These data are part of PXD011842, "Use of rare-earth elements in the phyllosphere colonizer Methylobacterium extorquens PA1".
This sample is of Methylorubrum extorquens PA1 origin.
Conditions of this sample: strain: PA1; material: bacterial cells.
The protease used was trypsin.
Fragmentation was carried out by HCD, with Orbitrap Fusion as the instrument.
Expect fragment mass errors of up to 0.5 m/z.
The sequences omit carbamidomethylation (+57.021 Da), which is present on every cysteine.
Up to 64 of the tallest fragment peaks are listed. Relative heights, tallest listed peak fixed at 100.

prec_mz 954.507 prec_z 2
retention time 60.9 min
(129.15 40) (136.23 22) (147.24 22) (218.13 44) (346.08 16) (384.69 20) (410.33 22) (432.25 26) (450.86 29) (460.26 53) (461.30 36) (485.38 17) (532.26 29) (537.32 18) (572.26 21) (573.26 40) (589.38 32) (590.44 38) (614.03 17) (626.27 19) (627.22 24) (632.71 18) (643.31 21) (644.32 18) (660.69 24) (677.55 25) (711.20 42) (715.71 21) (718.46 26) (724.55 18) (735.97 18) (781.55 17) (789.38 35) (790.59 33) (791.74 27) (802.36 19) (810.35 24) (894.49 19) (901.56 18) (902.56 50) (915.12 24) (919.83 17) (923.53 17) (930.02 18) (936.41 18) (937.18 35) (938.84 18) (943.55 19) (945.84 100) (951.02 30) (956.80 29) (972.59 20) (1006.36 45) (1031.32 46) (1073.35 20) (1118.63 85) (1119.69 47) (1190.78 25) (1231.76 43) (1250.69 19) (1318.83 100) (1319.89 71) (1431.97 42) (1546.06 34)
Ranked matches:
- KAYNLSLSELAEQSGVAK | 99%
Calculated monoisotopic mass: 1907.0000 Da | Matched intensity: 54% | Bonds covered: 13 of 17 | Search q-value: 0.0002 | Source protein: Helix-turn-helix transcriptional regulator (BK022_13645, A0A1S1P4R0) | Neutral mass: 1906.999 Da
Ions assigned:
(129.15 40)[y1-H2O+] (136.23 22)[immonium Y] (147.24 22)[y1+] (218.13 44)[y2+] (346.08 16)[b3-NH3+] (384.69 20)[?] (410.33 22)[?] (432.25 26)[?] (450.86 29)[?] (460.26 53)[b4-NH3+] (461.30 36)[?] (485.38 17)[?] (532.26 29)[?] (537.32 18)[?] (572.26 21)[b5-H2O+ or y6-NH3+] (573.26 40)[b5-NH3+] (589.38 32)[y6+] (590.44 38)[b5+] (614.03 17)[?] (626.27 19)[?] (627.22 24)[?] (632.71 18)[?] (643.31 21)[?] (644.32 18)[?] (660.69 24)[?] (677.55 25)[b6+] (711.20 42)[?] (715.71 21)[?] (718.46 26)[y7+] (724.55 18)[b13++] (735.97 18)[?] (781.55 17)[?] (789.38 35)[y8+] (790.59 33)[?] (791.74 27)[?] (802.36 19)[?] (810.35 24)[?] (894.49 19)[?] (901.56 18)[?] (902.56 50)[y9+] (915.12 24)[?] (919.83 17)[?] (923.53 17)[?] (930.02 18)[?] (936.41 18)[?] (937.18 35)[?] (938.84 18)[?] (943.55 19)[?] (945.84 100)[prec-H2O++] (951.02 30)[?] (956.80 29)[?] (972.59 20)[?] (1006.36 45)[b9+] (1031.32 46)[y10+] (1073.35 20)[?] (1118.63 85)[y11+] (1119.69 47)[?] (1190.78 25)[b11+] (1231.76 43)[y12+] (1250.69 19)[?] (1318.83 100)[y13+] (1319.89 71)[y13+ M+1] (1431.97 42)[y14+] (1546.06 34)[y15+]